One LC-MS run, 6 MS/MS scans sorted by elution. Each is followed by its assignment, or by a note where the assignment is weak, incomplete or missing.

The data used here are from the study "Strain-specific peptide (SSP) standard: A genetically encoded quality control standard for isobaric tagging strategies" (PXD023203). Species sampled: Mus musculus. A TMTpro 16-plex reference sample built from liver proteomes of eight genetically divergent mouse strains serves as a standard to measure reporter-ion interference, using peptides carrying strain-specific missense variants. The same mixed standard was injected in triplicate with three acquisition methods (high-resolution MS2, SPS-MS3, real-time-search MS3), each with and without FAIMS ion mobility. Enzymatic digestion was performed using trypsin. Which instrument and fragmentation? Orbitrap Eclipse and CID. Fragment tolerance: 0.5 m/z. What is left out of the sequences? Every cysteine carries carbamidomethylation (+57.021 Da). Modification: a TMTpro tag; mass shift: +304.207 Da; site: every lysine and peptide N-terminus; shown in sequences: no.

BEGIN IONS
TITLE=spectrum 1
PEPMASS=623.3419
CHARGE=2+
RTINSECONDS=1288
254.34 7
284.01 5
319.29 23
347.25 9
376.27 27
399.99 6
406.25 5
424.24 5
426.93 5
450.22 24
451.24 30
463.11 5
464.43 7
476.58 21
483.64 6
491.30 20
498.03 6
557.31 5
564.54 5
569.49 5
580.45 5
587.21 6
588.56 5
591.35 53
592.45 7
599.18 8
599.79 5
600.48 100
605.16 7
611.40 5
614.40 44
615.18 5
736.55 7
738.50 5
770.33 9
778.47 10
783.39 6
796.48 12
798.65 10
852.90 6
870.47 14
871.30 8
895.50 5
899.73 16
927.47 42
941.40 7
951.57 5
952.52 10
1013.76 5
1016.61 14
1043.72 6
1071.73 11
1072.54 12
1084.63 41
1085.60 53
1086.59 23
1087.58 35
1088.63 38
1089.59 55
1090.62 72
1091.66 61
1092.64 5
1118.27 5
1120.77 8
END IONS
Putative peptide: AS[Formyl]PPLEGSR (60%) / ASPPLEGS[Formyl]R (25%) / none of these (15%)
The doubt is over which residue is modified.
Peak identities under the best match:
319.29 → y3
376.27 → b1
491.30 → b2
614.40 → precursor-18^2
738.50 → y7-17
870.47 → y8
871.30 → y8+i
927.47 → b6
1071.73 → b8

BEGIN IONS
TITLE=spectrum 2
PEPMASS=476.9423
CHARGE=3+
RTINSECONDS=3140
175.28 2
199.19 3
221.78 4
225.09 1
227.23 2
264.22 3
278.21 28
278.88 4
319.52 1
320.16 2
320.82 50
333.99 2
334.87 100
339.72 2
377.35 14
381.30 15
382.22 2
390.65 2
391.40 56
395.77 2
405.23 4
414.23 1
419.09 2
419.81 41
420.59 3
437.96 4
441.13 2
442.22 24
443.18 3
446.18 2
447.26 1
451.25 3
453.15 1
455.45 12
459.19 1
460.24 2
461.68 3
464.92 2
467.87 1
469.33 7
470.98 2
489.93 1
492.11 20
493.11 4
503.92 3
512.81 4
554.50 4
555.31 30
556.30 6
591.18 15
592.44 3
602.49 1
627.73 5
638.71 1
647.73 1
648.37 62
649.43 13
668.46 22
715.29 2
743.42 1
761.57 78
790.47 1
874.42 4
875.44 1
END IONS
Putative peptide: HLIIGVSS[Formyl]DR (75%) / none of these (25%)
Peak identities:
221.78 → b1^2
278.21 → b2^2
334.87 → b3^2
381.30 → y7^2
391.40 → b4^2
405.23 → y3
419.81 → b5^2
437.96 → y8^2
442.22 → b1
443.18 → b1+i
469.33 → b6^2
492.11 → y4
493.11 → y4+i
512.81 → b7^2
555.31 → b2
556.30 → b2+i
591.18 → y5
627.73 → b9^2
648.37 → y6
649.43 → y6+i
668.46 → b3
761.57 → y7
874.42 → y8
875.44 → y8+i

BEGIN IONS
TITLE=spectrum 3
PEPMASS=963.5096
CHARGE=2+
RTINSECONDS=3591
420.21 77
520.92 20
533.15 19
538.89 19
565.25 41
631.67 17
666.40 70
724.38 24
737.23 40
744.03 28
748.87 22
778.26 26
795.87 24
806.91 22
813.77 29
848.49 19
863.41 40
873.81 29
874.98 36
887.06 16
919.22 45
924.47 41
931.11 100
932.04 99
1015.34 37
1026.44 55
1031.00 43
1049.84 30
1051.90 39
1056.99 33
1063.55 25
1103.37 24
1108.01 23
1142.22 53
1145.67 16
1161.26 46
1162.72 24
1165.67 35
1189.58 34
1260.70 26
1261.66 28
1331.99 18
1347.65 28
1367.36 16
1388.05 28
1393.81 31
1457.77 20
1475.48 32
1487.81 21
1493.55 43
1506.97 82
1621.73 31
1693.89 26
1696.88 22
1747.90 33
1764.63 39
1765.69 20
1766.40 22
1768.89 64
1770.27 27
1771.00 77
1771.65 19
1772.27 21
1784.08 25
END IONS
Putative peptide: DIS[Formyl]TNYYASQK (70%) / DIST[Formyl]NYYASQK (20%)
The doubt is over which residue is modified.
Peak identities under the best match:
420.21 → b1
533.15 → b2
666.40 → y3
863.41 → b5
1026.44 → b6
1063.55 → y6
1189.58 → b7
1260.70 → b8 or y8-18
1261.66 → y8-17
1347.65 → b9
1393.81 → y9

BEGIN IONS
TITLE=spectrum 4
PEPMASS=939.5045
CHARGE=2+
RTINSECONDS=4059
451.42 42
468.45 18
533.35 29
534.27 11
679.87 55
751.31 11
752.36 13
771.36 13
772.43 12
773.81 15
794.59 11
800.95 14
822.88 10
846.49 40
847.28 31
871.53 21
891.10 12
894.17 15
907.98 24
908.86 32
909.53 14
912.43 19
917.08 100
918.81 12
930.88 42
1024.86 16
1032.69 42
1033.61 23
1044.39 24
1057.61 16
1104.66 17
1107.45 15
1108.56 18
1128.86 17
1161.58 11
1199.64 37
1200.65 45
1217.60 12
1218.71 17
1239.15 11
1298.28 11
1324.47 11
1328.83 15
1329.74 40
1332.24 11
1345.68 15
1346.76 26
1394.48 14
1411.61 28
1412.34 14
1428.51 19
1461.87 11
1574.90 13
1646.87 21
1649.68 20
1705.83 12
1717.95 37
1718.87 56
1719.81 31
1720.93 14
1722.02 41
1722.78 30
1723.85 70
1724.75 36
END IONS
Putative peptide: YSTDVS[Formyl]VDEVK (30%) / none of these (70%)
Peak identities:
451.42 → y1
468.45 → b1
533.35 → y2-17
534.27 → y2-17+i
771.36 → b4
794.59 → y4
930.88 → precursor-18^2
1199.64 → b8
1328.83 → b9

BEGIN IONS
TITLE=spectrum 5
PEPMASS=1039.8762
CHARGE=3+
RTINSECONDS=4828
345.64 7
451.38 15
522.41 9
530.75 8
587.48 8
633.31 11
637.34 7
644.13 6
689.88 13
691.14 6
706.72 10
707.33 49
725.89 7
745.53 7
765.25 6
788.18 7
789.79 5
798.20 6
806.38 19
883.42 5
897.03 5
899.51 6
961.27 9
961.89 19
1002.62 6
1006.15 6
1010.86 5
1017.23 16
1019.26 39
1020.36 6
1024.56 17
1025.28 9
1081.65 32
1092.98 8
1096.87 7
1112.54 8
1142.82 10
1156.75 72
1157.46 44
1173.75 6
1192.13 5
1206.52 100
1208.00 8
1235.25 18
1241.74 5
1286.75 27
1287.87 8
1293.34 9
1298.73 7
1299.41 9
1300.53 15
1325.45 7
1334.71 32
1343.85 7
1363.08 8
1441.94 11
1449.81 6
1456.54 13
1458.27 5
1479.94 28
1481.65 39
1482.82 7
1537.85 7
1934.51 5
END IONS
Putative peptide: TSRPENAIIYS[Formyl]NNEDFQVGQAK (85%) / none of these (15%)
Chemical formula: C123[13C]14H215N33[15N]4O45
Intensity explained: 50%
Peak identities:
451.38 → y1
522.41 → y2
530.75 → b7^2
587.48 → b8^2
633.31 → y3-17
644.13 → b9^2
707.33 → y4
806.38 → y5
897.03 → b13^2
961.89 → b14^2
1019.26 → b15^2
1081.65 → y7
1156.75 → b17^2
1173.75 → b8
1206.52 → b18^2
1235.25 → y19^2
1286.75 → b9
1287.87 → b9+i
1298.73 → b20^2
1449.81 → b10

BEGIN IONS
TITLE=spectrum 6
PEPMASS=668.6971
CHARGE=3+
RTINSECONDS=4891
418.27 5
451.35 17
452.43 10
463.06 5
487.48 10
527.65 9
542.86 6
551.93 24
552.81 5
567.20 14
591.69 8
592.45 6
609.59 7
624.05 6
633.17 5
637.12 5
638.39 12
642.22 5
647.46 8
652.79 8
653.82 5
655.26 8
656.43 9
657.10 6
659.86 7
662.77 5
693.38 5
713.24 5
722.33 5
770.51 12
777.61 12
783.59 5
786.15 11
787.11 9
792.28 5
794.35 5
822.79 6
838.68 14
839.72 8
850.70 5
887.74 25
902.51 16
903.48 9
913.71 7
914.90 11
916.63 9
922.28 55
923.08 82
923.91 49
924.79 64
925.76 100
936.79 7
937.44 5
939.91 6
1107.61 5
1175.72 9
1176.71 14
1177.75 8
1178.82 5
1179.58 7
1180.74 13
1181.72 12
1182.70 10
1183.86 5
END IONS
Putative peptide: IQLQDEEELEK with a sodium ion in place of a proton (+21.982 Da) (unlocalised) (40%) / none of these (60%)
Peak identities:
418.27 → b1
451.35 → y1
487.48 → y5^2
551.93 → y6^2
609.59 → y7^2
647.46 → b8-18^2
656.43 → b8^2
693.38 → y3
770.51 → b4-17
777.61 → b10^2
902.51 → b5
903.48 → b5+i